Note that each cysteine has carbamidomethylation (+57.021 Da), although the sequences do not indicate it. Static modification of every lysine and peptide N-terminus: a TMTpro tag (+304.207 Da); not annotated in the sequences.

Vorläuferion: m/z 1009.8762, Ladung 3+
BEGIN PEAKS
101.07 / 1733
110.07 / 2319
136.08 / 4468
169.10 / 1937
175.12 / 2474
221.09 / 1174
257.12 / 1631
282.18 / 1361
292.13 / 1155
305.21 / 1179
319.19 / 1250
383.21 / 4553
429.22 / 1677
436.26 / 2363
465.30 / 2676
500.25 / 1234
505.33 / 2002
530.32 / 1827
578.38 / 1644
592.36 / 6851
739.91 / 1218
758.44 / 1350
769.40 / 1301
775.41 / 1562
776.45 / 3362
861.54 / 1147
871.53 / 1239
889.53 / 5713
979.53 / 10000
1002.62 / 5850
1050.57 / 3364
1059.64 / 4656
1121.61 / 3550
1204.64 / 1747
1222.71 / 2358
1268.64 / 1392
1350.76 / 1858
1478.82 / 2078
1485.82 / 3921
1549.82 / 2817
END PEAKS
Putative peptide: SLSPSLLGYQQPALM(+15.99)AAPLSLADAHR
Match confidence: good, 90%
Other contenders: none
Elemental formula: C128[13C]7H220N34[15N]2O40S; Precursor mass error: -3.8 ppm; Matched intensity: 90%; Backbone bonds with an ion: 16 of 25
Annotated peaks: 101.07: imm(Q) | 110.07: imm(H) | 136.08: imm(Y) | 169.10: internal PA | 175.12: y1 | 221.09: internal GY | 257.12: internal QQ | 282.18: internal PAL | 292.13: internal YQ | 305.21: cleaved tag | 383.21: y3 | 429.22: internal PALM(+15.99) | 500.25: internal PALM(+15.99)A | 505.33: b2 | 592.36: b3 | 758.44: b5-18 | 769.40: y7 | 775.41: y15^2 | 776.45: b5 | 861.54: a6 | 871.53: b6-18 | 889.53: b6 | 979.53: y9 | 1002.62: b7 | 1050.57: y10 | 1059.64: b8 | 1121.61: y11 | 1204.64: y12-64 | 1222.71: b9 | 1268.64: y12 | 1350.76: b10 | 1478.82: b11 | 1485.82: y15-64 | 1549.82: y15

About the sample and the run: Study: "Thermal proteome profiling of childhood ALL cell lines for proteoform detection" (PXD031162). The sample under study is from Homo sapiens. Conditions of this sample: material: cells; health: childhood B cell precursor acute lymphoblastic leukemia; extract: soluble protein after heat treatment; fraction: 55. Digestion was done with trypsin. Spectra from Q Exactive HF, fragmentation method HCD.